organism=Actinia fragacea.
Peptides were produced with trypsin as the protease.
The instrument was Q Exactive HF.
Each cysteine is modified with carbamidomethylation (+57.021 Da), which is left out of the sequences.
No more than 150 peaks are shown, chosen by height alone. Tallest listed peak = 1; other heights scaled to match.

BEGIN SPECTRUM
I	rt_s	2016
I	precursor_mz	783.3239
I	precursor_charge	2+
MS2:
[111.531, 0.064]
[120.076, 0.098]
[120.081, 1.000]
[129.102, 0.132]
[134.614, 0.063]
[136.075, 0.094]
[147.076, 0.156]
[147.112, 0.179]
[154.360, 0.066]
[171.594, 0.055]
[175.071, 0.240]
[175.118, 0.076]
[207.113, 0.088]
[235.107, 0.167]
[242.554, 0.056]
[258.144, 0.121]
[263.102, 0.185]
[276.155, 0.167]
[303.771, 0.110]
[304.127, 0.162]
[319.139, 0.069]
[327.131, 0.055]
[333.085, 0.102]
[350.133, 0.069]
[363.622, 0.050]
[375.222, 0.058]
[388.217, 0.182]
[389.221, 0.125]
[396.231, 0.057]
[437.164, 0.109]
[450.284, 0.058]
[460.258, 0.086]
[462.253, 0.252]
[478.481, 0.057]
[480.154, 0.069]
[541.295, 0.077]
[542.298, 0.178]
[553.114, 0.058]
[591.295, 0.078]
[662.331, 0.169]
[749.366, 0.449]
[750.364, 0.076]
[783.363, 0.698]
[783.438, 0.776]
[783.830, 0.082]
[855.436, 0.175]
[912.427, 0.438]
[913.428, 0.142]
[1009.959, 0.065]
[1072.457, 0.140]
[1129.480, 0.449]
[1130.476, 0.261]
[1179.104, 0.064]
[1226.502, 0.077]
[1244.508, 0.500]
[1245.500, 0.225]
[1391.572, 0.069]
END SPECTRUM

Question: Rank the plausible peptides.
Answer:
1. SSFDGCYSAESVEK - confident, 99%

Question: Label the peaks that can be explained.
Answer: 147.112 is y1 | 276.155 is y2 | 375.222 is y3 | 462.253 is y4 | 591.295 is y5 | 662.331 is y6 | 749.366 is y7 | 912.427 is y8 | 1072.457 is y9 | 1129.480 is y10 | 1244.508 is y11 | 1391.572 is y12 | 175.071 is b2 | 437.164 is b4 | 129.102 is y1-H2O | 258.144 is y2-H2O | 1226.502 is y11-H2O | 304.127 is b3-H2O | 147.076 is a2 | 207.113 is int. SF-CO | 235.107 is int. SF | 263.102 is int. FD | 333.085 is int. DGC | 350.133 is int. SFD | 480.154 is int. FDGC | 120.081 is imm F | 136.075 is imm Y | 750.364 is y7 isotope | 913.428 is y8 isotope | 1130.476 is y10 isotope | 1245.500 is y11 isotope

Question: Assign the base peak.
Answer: The peak at m/z 120.081 is assigned to imm F, which represents the immonium ion of phenylalanine.

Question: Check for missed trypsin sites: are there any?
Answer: No, none.